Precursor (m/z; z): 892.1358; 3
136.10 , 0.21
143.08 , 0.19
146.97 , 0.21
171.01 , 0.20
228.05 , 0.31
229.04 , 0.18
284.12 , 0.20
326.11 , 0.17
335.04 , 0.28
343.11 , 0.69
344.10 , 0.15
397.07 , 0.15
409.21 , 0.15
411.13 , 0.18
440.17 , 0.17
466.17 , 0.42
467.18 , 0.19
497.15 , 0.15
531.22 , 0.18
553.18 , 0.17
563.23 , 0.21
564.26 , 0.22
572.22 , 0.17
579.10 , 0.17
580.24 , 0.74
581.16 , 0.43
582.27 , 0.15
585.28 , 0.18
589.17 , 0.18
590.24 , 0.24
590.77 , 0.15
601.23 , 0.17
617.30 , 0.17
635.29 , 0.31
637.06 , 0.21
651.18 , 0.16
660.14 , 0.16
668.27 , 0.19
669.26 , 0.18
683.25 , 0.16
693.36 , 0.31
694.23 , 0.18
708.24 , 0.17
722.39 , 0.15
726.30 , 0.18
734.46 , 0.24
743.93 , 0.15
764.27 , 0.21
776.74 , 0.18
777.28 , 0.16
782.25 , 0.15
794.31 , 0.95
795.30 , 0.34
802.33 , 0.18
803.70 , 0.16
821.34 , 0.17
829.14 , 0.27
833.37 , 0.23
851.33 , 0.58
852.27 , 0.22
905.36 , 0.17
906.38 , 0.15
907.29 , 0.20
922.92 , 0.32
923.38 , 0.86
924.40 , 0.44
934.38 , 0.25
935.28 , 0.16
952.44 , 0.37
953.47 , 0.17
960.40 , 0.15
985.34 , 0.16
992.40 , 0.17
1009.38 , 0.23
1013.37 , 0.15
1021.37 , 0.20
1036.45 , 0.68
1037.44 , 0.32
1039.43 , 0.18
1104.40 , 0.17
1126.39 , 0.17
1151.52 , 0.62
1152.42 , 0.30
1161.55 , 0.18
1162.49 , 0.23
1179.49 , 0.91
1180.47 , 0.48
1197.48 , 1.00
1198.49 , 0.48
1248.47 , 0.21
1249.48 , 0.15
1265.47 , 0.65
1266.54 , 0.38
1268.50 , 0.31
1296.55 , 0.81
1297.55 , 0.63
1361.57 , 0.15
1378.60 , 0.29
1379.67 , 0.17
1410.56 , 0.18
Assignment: AVILTHSETSTGVLNDLETINGYVK, 0.99
Modifications: none
Calculated mass: 2673.3861 Da
Mass error: -0.2 ppm
Matched intensity: 57%
Bonds covered: 19 of 24
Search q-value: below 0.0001
From protein: Serine--glyoxylate transaminase (Tery_3167, Q10ZM9)
Protein positions: 134-158
Stretches of unproven order: A1-V2, L4-H6, T11-G12, Y23-V24
Assigned peaks: y1 = 146.97; y3 = 409.21; y4 = 466.17; y5 = 580.24; y6 = 693.36; y7 = 794.31; y8 = 923.38; y9 = 1036.45; y10 = 1151.52; y11 = 1265.47; y12 = 1378.60; b2 = 171.01; b3 = 284.12; b6 = 635.29; b7 = 722.39; b8 = 851.33; b9 = 952.44; b10 = 1039.43; b12 = 1197.48; b13 = 1296.55; y2-H2O = 228.05; y5-NH3 = 563.23; y7-NH3 = 777.28; y8-H2O = 905.36; y11-NH3 = 1248.47; y12-NH3 = 1361.57; b6-H2O = 617.30; b8-H2O = 833.37; b9-H2O = 934.38; b12-H2O 2+ = 590.24; immonium Y = 136.10; y6 isotope = 694.23; y7 isotope = 795.30; b8 isotope = 852.27; y8 isotope = 924.40; b9-H2O isotope = 935.28; b9 isotope = 953.47; y9 isotope = 1037.44; y10 isotope = 1152.42; b12 isotope = 1198.49; y11-NH3 isotope = 1249.48; y11 isotope = 1266.54; b13 isotope = 1297.55; y12 isotope = 1379.67

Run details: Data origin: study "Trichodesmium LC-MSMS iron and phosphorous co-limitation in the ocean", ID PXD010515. This one is from Trichodesmium erythraeum IMS101. Conditions of this sample: strain: IMS101. Enzyme: trypsin. Measurements were performed with Orbitrap Fusion as the instrument. Fragment masses are of low resolution, good to about 0.5 m/z.